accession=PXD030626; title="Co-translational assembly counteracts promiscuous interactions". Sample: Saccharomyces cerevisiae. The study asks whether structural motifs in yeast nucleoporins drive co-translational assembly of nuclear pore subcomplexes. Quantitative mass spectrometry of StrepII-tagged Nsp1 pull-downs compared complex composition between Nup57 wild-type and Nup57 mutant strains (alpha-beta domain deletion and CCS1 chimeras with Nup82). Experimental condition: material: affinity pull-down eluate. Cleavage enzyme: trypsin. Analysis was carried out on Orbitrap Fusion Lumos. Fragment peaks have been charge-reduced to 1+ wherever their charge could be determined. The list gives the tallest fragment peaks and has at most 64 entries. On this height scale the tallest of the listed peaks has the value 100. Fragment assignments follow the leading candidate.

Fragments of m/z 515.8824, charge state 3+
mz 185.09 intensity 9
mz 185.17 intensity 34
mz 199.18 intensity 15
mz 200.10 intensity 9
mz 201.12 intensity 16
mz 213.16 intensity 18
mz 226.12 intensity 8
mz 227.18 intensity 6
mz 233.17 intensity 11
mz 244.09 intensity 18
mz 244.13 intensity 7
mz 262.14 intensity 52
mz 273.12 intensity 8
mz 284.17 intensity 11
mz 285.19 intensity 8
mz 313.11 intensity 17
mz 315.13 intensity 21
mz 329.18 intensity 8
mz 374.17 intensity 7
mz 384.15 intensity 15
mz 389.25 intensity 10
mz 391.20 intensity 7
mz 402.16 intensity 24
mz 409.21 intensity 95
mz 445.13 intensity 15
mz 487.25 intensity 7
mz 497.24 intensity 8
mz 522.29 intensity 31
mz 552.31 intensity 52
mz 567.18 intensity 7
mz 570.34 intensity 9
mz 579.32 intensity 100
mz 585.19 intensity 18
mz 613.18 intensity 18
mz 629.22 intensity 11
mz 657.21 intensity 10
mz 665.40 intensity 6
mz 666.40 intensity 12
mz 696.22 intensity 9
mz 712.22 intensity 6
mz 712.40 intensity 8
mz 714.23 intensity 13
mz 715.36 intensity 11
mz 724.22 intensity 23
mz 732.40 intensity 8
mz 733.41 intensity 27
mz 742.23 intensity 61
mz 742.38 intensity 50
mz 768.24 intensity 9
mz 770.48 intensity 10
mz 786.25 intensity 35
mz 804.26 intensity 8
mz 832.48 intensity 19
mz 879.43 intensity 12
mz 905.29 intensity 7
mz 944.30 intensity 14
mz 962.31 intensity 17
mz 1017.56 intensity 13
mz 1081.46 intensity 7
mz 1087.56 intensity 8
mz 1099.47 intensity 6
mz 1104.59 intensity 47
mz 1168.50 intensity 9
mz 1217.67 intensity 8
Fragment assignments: 579.32: y5; 409.21: y3; 262.14: y2; 742.38: y6; 786.25: b7-H2O; 522.29: y4; 445.13: int(SGFE(al)); 1168.50: y10-H2O; 804.26: b7; 391.20: y3-H2O; 1081.46: y9-H2O; 244.13: y2-H2O; 1099.47: y9
Proposed peptides:
* ETESGFEYGLFDK plus an aluminium ion in place of three protons (+23.958 Da), site not determined [90%]
From protein: Acetyl-CoA carboxylase (ACC1, Q00955)
Location: 1851-1863
Protein's organism: Saccharomyces cerevisiae